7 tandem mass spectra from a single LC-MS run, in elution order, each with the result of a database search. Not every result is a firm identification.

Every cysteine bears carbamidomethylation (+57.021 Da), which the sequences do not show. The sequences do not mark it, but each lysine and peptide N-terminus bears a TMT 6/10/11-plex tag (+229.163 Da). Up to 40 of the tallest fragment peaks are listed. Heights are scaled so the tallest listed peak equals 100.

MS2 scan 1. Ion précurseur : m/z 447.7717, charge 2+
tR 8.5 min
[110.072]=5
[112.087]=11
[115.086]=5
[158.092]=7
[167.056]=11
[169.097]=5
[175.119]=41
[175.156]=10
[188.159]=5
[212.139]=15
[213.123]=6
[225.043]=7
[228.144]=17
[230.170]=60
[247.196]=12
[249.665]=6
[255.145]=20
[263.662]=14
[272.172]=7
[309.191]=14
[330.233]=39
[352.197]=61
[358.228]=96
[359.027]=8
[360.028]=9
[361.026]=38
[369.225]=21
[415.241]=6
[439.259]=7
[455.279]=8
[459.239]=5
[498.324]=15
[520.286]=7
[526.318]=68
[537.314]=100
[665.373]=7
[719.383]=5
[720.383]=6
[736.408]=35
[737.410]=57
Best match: AGPAPPR (moderate, 70%); else anything else (very low, 30%)
Fragment assignments:
| m/z | ion |
|---|---|
| 112.087 | Imm-R-17 |
| 158.092 | y1-17 |
| 169.097 | int PA |
| 175.119 | y1 |
| 230.170 | whole tag |
| 255.145 | y2-17 |
| 272.172 | y2 |
| 330.233 | a2 |
| 352.197 | y3-17 |
| 358.228 | b2 |
| 369.225 | y3 |
| 439.259 | precursor-17^2+ |
| 455.279 | b3 |
| 498.324 | a4 |
| 520.286 | y5-17 |
| 526.318 | b4 |
| 537.314 | y5 |

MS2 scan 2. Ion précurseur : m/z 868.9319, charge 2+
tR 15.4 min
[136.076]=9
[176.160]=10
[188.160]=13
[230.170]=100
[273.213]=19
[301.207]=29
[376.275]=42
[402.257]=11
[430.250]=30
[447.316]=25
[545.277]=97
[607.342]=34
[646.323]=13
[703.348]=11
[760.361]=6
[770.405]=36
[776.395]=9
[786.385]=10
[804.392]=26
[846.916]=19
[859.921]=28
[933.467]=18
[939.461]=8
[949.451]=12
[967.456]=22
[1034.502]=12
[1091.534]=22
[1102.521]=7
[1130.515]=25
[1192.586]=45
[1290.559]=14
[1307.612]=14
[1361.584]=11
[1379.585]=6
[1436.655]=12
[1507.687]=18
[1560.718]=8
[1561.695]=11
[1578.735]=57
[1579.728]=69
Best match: AEDTGTYYCAK (very high, 99%)
Elemental formula: C70[13C]8H119N15[15N]2O25S
Matched intensity: 76%
Fragment assignments:
| m/z | ion |
|---|---|
| 136.076 | Imm-Y |
| 230.170 | whole tag |
| 273.213 | a1 |
| 301.207 | b1 |
| 376.275 | y1 |
| 402.257 | a2 |
| 430.250 | b2 |
| 447.316 | y2 |
| 545.277 | b3 |
| 607.342 | y3 |
| 646.323 | b4 |
| 703.348 | b5 |
| 770.405 | y4 |
| 776.395 | a6 |
| 786.385 | b6-18 |
| 804.392 | b6 |
| 859.921 | precursor-18^2+ |
| 933.467 | y5 |
| 939.461 | a7 |
| 949.451 | b7-18 |
| 967.456 | b7 |
| 1091.534 | y7 |
| 1102.521 | a8 |
| 1130.515 | b8 |
| 1192.586 | y8 |
| 1290.559 | b9 |
| 1307.612 | y9 |
| 1361.584 | b10 |
| 1436.655 | y10 |

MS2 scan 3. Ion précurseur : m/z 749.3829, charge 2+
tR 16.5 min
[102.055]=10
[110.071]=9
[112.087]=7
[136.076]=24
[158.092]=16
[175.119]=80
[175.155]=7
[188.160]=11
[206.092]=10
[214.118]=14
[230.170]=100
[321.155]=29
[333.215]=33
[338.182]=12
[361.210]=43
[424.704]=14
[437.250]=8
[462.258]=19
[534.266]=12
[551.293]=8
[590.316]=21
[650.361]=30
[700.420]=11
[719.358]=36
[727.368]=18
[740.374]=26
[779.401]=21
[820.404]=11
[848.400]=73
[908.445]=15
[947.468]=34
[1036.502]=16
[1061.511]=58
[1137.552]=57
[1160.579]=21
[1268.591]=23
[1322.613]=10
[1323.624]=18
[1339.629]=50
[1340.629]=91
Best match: MTQEEVNVYR (very high, 99%)
Elemental formula: C61[13C]4H105N16[15N]O21S
Matched intensity: 75%
Fragment assignments:
| m/z | ion |
|---|---|
| 102.055 | Imm-E |
| 112.087 | Imm-R-17 |
| 136.076 | Imm-Y |
| 158.092 | y1-17 |
| 175.119 | y1 |
| 214.118 | int VN |
| 230.170 | whole tag |
| 321.155 | y2-17 |
| 333.215 | a1 |
| 338.182 | y2 |
| 361.210 | b1 |
| 437.250 | y3 |
| 462.258 | b2 |
| 534.266 | y4-17 |
| 551.293 | y4 |
| 590.316 | b3 |
| 650.361 | y5 |
| 719.358 | b4 |
| 740.374 | precursor-18^2+ |
| 779.401 | y6 |
| 820.404 | a5 |
| 848.400 | b5 |
| 908.445 | y7 |
| 947.468 | b6 |
| 1036.502 | y8 |
| 1061.511 | b7 |
| 1137.552 | y9 |
| 1160.579 | b8 |

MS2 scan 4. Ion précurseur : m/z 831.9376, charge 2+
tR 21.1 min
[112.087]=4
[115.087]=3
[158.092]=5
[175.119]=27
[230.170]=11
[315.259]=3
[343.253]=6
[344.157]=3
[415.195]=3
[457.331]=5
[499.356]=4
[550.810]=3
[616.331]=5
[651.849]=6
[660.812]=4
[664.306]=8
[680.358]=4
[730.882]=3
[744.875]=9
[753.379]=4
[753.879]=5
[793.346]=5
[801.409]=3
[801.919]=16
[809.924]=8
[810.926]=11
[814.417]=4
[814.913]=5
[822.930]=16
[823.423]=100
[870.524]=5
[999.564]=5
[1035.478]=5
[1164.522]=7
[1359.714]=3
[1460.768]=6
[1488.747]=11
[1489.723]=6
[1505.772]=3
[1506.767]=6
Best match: IRELEETMAGER (very high, 99%)
Elemental formula: C66[13C]4H120N19[15N]O24S
Matched intensity: 76%
Fragment assignments:
| m/z | ion |
|---|---|
| 112.087 | Imm-R-17 |
| 158.092 | y1-17 |
| 175.119 | y1 |
| 230.170 | whole tag |
| 315.259 | a1 |
| 343.253 | b1 |
| 344.157 | y3-17 |
| 415.195 | y4-17 |
| 499.356 | b2 |
| 550.810 | b7^2+ |
| 616.331 | b8^2+ |
| 651.849 | b9^2+ |
| 660.812 | y11^2+ |
| 664.306 | y6 |
| 680.358 | b10^2+ |
| 744.875 | b11^2+ |
| 793.346 | y7 |
| 822.930 | precursor-18^2+ |
| 823.423 | precursor-17^2+ |
| 870.524 | b5 |
| 999.564 | b6 |
| 1035.478 | y9 |
| 1164.522 | y10 |
| 1359.714 | b10 |
| 1460.768 | a11 |
| 1488.747 | b11 |

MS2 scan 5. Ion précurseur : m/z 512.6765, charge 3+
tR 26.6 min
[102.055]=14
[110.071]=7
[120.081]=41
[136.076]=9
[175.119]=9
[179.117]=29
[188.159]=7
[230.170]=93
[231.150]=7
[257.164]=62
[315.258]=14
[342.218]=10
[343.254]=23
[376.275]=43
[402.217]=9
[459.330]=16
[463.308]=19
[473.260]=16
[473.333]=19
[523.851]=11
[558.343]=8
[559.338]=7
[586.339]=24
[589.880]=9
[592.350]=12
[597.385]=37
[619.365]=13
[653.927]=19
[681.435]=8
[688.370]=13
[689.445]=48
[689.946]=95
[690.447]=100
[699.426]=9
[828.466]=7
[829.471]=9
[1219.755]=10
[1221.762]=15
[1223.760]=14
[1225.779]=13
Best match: IFEKIAK (low, 40%); else LFEALKK (very low, 20%); else IFEALKK (very low, 5%); else IFEAIKK (very low, 5%); else anything else (very low, 30%)
Fragment assignments (best match):
| m/z | ion |
|---|---|
| 102.055 | Imm-E |
| 120.081 | Imm-F |
| 230.170 | whole tag |
| 315.258 | a1 |
| 343.254 | b1 |
| 376.275 | y1 |
| 459.330 | y4^2+ |
| 523.851 | y5^2+ |
| 597.385 | y6^2+ |
| 619.365 | b3 |

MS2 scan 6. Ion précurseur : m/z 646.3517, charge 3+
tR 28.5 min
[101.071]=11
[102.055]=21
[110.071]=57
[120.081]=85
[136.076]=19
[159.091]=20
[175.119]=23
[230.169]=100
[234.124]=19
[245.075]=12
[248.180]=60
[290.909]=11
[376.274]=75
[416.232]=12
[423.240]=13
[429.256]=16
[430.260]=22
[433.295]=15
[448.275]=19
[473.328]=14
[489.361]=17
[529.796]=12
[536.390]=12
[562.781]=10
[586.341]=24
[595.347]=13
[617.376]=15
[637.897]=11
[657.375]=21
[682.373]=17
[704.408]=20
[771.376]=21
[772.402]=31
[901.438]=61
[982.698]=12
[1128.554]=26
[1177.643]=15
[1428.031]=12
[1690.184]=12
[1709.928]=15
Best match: not identified

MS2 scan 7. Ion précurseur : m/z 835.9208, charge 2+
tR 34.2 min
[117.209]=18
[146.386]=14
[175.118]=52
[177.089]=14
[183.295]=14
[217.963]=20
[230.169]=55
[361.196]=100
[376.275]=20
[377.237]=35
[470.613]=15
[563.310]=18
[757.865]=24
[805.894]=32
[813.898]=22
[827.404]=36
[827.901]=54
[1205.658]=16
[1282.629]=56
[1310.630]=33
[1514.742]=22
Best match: none found

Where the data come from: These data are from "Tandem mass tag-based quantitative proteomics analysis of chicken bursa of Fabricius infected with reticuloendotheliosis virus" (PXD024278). Taxonomy: Gallus gallus. The study examines how reticuloendotheliosis virus infection changes the proteome of the chicken bursa of Fabricius over time. Uninfected control chickens were compared with chickens 7, 14, 21 and 28 days after intraperitoneal infection, three chickens per group, using TMT labelling with all groups pooled in each multiplexed set. Recorded for this sample: strain: specific-pathogen-free chicken; material: bursa of Fabricius; fraction: 5. enzyme=trypsin. The peptide ions were fragmented by HCD; the mass spectrometer was Q Exactive Plus.